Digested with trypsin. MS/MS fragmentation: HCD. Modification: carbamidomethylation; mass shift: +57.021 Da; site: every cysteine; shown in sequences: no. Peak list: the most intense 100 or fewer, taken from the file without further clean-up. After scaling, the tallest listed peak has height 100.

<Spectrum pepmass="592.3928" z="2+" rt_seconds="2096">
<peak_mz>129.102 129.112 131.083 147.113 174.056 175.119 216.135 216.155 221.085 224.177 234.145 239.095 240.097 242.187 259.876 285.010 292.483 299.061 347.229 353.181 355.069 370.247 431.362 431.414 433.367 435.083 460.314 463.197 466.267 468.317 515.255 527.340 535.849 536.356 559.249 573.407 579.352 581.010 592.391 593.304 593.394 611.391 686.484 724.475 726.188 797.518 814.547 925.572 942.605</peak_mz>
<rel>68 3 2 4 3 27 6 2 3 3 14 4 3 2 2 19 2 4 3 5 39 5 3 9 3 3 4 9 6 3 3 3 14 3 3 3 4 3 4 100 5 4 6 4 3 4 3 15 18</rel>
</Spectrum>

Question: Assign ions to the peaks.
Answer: 147.113 is y1 +K, 234.145 is y2 +S, 347.229 is y3 +I, 460.314 is y4 +L, 573.407 is y5 +L, 686.484 is y6 +L, 814.547 is y7 +Q, 942.605 is y8 +Q, 535.849 is y9(2+) +K, 242.187 is b2 +IK, 370.247 is b3 +Q, 611.391 is b5 +QL, 724.475 is b6 +L, 129.102 is y1-H2O, 216.135 is y2-H2O, 797.518 is y7-NH3, 925.572 is y8-NH3, 527.340 is y9-NH3(2+), 224.177 is b2-H2O, 592.391 is precursor(2+), 468.317 is internal QLLL, 536.356 is y9(2+) 13C

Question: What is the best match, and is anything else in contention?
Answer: IKQQLLLISK
ID confidence: 99%

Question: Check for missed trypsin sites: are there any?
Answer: Yes, 1: after K2.